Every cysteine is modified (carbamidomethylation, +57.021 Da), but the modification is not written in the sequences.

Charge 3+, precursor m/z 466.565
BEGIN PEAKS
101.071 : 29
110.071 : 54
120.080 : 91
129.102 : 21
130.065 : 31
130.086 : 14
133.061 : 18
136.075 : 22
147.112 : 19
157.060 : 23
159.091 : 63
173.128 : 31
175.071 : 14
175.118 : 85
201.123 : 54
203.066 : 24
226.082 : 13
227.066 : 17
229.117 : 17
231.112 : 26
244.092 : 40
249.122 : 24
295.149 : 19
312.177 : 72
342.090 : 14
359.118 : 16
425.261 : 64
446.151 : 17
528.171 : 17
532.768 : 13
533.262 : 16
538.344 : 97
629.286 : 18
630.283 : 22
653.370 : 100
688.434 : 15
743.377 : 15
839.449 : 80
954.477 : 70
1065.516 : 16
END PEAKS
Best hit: ISDQDWDLIHR (prob. 99%)
Theoretical neutral mass: 1396.6735 Da
Share of listed intensity explained: 70%
Bonds covered: 8 of 10
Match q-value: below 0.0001
Protein: Peroxisomal multifunctional enzyme type 2 (MEDL_66779, A0A8S3VDI8)
Species: Mytilus edulis
Precursor neutral mass: 1396.673 Da
Residues whose order the peaks leave open: I1-S2, D3-Q4
Peaks accounted for: 101.071 imm. Q, 110.071 imm. H, 159.091 imm. W, 173.128 a(2), 175.071 int(SD-28), 175.118 y(1), 201.123 b(2), 203.066 int(SD), 229.117 int(DL), 244.092 int(DQ), 295.149 y(2)-17, 312.177 y(2), 359.118 int(DQD), 425.261 y(3), 446.151 int(SDQD), 532.768 y(8)-18^2, 533.262 y(8)-17^2, 538.344 y(4), 653.370 y(5), 839.449 y(6), 954.477 y(7), 1065.516 y(8)-17

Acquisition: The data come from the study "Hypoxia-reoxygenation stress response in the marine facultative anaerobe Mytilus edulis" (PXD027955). In terms of species, the sample is from Mytilus edulis. The proteins had been digested by trypsin. The instrument used was Q Exactive.